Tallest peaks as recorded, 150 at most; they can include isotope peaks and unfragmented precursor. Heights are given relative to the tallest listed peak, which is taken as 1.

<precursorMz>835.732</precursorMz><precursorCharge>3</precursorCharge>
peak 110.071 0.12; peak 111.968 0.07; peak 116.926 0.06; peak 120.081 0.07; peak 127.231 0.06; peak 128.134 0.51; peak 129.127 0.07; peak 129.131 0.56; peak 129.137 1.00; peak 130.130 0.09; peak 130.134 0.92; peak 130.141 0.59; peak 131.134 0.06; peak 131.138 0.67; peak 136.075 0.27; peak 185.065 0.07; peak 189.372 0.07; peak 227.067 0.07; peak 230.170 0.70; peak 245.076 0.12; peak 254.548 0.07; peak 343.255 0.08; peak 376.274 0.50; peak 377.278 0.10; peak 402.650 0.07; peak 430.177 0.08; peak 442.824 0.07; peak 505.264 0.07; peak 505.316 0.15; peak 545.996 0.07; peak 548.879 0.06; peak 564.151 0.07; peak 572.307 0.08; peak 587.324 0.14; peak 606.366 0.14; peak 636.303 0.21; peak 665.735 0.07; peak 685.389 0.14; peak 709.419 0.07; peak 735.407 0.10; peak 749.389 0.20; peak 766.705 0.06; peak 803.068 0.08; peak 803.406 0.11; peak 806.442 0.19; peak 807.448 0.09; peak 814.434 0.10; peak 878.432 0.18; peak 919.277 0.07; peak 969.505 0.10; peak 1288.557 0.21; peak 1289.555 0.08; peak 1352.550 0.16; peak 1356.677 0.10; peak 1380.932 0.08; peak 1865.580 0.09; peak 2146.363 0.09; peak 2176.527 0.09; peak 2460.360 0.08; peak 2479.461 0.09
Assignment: (tmt)-M(ox)QMLEDEDDLAYAETEK(tmt) (fairly high)
Mods: a TMT 6/10/11-plex tag on the N-terminus, oxidation on M1 and a TMT 6/10/11-plex tag on K17
Calculated mass: 2504.1704 Da
Bond coverage: 11 of 16
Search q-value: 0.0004
Protein's organism: Homo sapiens
Matched peaks: 376.274: y1+, 505.316: y2+, 606.366: y3+, 735.407: y4+, 806.442: y5+, 969.505: y6+, 505.264: b2+, 636.303: b3+, 749.389: b4+, 878.432: b5+, 1352.550: b9+, 572.307: b3-CH4SO+, 685.389: b4-CH4SO+, 814.434: b5-CH4SO+, 1288.557: b9-CH4SO+, 136.075: Y immonium, 230.170: intact tag, 128.134: tag reporter, 129.127: tag reporter, 129.131: tag reporter, 129.137: tag reporter, 130.130: tag reporter, 130.134: tag reporter, 130.141: tag reporter, 131.134: tag reporter, 131.138: tag reporter, 377.278: y1+ isotope, 807.448: y5+ isotope, 1289.555: b9-CH4SO+ isotope

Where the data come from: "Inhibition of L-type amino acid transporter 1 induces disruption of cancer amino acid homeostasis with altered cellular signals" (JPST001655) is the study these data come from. Organism: Homo sapiens. Sample conditions: material: biliary tract cancer cells; strain: KKU-055; time: 30 min; extract: Fe(III)-IMAC phosphopeptide enrichment. The proteins were cleaved with trypsin. Spectra from Q Exactive.